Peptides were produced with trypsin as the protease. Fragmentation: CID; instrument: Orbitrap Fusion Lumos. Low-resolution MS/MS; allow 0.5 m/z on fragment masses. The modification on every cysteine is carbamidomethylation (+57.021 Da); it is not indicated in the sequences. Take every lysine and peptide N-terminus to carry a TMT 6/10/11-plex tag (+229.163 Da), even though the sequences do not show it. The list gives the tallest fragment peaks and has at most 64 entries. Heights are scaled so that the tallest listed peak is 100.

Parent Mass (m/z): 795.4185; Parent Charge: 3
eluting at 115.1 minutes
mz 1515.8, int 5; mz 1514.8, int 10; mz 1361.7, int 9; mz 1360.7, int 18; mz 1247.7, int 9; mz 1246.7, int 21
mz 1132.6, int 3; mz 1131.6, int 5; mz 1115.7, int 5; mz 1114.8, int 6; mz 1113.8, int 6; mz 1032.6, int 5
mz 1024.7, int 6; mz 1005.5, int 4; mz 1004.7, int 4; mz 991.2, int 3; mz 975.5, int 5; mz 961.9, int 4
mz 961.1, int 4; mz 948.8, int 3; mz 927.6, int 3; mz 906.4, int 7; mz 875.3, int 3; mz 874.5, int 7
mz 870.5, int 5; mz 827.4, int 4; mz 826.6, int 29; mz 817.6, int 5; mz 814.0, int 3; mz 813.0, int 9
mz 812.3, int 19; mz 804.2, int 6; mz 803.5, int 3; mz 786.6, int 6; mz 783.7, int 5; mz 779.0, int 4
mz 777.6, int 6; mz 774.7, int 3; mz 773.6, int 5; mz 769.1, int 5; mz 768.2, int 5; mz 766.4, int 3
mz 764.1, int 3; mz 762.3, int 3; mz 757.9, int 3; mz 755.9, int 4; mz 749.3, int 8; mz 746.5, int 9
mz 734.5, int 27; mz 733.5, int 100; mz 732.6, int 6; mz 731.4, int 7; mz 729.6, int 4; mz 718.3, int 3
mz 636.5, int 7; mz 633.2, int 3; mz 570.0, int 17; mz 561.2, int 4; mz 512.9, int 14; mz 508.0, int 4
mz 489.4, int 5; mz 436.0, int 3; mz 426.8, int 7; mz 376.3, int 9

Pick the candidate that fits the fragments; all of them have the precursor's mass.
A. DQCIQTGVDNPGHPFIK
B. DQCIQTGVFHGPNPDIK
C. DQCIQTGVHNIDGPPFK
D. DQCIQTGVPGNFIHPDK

Answer: A
Matched b and y ions per candidate: 23 for A, 11 for B, 10 for C and 9 for D.

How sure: 0.99
Assignments:
- y1, 376.3
- y2, 489.4
- y3, 636.5
- y4, 733.5
- y5, 870.5
- y6, 927.6
- y7, 1024.7
- y7++, 512.9
- y8++, 570.0
- y12++, 755.9
- b4, 746.5
- b5, 874.5
- b6, 975.5
- b7, 1032.6
- b8, 1131.6
- b9, 1246.7
- b10, 1360.7
- b12, 1514.8
- b12++, 757.9
- b13++, 826.6
- y4 M+1, 734.5
- b5 M+1, 875.3
- b8 M+1, 1132.6
- b9 M+1, 1247.7
- b10 M+1, 1361.7
- b12 M+1, 1515.8